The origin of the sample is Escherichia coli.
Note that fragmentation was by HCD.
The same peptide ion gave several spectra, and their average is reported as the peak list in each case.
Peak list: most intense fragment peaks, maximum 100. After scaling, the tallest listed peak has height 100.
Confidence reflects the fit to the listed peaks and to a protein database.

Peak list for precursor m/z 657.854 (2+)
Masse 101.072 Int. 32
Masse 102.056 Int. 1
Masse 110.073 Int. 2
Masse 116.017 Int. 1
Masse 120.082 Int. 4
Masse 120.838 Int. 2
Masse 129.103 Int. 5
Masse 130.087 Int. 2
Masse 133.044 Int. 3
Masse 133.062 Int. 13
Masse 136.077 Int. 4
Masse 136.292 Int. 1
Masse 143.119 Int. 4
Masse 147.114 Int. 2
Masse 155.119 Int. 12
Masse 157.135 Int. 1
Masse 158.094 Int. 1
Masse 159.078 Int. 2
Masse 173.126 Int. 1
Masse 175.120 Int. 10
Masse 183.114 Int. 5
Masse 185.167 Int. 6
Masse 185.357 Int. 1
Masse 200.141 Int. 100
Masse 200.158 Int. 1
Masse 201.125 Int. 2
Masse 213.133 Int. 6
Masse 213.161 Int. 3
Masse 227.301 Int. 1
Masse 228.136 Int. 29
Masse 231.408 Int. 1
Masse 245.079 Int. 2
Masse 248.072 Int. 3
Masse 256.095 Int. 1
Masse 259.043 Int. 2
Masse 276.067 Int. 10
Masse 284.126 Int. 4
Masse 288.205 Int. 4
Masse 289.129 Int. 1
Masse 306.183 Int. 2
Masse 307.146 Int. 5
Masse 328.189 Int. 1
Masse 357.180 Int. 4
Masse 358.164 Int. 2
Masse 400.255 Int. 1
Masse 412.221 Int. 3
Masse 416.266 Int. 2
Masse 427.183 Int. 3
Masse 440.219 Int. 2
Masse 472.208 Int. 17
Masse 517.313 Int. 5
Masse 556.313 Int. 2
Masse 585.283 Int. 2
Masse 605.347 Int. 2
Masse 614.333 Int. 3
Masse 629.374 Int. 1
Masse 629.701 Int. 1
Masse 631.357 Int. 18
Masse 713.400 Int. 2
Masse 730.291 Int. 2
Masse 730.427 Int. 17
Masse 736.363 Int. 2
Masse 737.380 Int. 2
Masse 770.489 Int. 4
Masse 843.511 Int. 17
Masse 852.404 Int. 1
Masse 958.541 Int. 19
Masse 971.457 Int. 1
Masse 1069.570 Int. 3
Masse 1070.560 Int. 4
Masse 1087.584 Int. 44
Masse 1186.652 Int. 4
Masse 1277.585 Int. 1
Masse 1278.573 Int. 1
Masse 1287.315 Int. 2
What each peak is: 175.120 = y1, 288.205 = y2, 416.266 = y3, 517.313 = y4, 631.357 = y5, 730.427 = y6, 843.511 = y7, 958.541 = y8, 1087.584 = y9, 1186.652 = y10, 228.136 = b2, 357.180 = b3, 472.208 = b4, 158.094 = y1-NH3, 614.333 = y5-NH3, 713.400 = y6-NH3, 1069.570 = y9-H2O, 1070.560 = y9-NH3, 101.072 = a1, 200.141 = a2, 185.167 = internal LV-CO, 213.161 = internal LV, 245.079 = internal ED, 328.189 = internal DLV, 358.164 = internal EDL, 102.056 = imm. E
What it could be:
1. (+57.02)-AVEDLVNTQIR	0.99
Mods: carbamidomethylation on the N-terminus
Elemental formula: C55H95N17O20
Intensity explained: 71%
From protein: Alanine--tRNA ligase (alaS, P00957)
Residues: 611-621